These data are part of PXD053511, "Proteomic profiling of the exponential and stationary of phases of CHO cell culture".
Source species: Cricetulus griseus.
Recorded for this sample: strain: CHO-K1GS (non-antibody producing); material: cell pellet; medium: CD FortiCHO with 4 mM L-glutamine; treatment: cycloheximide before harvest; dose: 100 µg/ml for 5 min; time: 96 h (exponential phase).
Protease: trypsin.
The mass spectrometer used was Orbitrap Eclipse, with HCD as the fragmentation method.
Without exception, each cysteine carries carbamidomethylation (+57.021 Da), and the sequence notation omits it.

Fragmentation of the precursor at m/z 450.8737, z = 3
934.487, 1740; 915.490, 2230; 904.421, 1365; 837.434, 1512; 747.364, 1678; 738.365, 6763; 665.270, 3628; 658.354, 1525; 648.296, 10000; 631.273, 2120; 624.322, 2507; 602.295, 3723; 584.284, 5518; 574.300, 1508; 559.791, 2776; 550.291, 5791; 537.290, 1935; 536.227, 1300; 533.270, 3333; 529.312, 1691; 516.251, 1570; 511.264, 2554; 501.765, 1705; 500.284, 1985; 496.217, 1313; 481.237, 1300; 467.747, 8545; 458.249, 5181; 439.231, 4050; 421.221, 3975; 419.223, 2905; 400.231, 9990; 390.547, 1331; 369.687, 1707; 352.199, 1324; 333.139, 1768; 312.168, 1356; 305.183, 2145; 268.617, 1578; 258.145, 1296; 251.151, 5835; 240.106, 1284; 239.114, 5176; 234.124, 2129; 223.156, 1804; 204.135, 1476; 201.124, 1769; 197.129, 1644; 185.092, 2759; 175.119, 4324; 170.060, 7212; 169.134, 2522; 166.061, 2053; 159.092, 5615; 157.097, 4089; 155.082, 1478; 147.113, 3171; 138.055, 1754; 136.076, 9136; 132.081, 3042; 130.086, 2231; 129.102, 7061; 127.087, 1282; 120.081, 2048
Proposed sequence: AM[+15.9949]EVDMEERPK
Probability correct: 65%
Other contenders: AMEVDM[+15.9949]EERPK - 25%
Precursor neutral mass: 1349.599 Da
What each peak is for the leading candidate:
mz,ion
129.102,y1-18
130.086,y1-17
147.113,y1
155.082,b2-64
529.312,y4
631.273,y10-18^2+
658.354,y5
904.421,y7
Apparently also in the isolation window: HTLSYVDNNTGK [z=3] - y2 204.135, b2 239.114, y3 305.183, b3 352.199, y4 419.223, b4 439.231, y5 533.270, b5 602.295, y6 648.296, y7 747.364